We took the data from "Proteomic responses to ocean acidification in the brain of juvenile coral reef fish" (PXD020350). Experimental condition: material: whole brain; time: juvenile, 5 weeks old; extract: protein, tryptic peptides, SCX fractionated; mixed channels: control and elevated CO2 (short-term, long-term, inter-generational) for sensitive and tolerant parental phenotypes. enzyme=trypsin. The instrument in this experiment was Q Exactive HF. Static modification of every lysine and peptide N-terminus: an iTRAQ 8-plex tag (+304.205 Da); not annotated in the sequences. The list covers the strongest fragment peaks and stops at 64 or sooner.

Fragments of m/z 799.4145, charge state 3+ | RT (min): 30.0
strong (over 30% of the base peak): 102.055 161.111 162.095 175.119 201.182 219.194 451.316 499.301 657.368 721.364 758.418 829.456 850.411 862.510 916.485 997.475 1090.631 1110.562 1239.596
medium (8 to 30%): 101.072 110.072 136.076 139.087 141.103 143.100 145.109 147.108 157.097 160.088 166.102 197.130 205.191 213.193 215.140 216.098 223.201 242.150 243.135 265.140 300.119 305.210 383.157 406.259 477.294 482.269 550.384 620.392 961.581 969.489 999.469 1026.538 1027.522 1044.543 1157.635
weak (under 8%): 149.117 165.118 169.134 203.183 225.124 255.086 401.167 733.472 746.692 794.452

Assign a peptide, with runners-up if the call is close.
TAEDEFIEIQSATGTPVQR
Confidence: confident

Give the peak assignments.
mz,ion
175.119,y1
499.301,y4
657.368,y6
758.418,y7
829.456,y8
916.485,y9
1044.543,y10
1157.635,y11
406.259,b1
477.294,b2
721.364,b4
850.411,b5
997.475,b6
1110.562,b7
1239.596,b8
482.269,y4-NH3
1026.538,y10-H2O
1027.522,y10-NH3
969.489,a6
169.134,int(PV-CO)
197.130,int(PV)
215.140,int(IE-CO)
216.098,int(QS)
225.124,int(IE-H2O)
242.150,int(IQ)
243.135,int(IE)
101.072,immonium Q
102.055,immonium E
Likely co-fragmented peptide: TITLEVEPSDTIENVK (3+), giving y1 451.316, y2 550.384, b3 620.392, b4 733.472, b6 961.581, b7 1090.631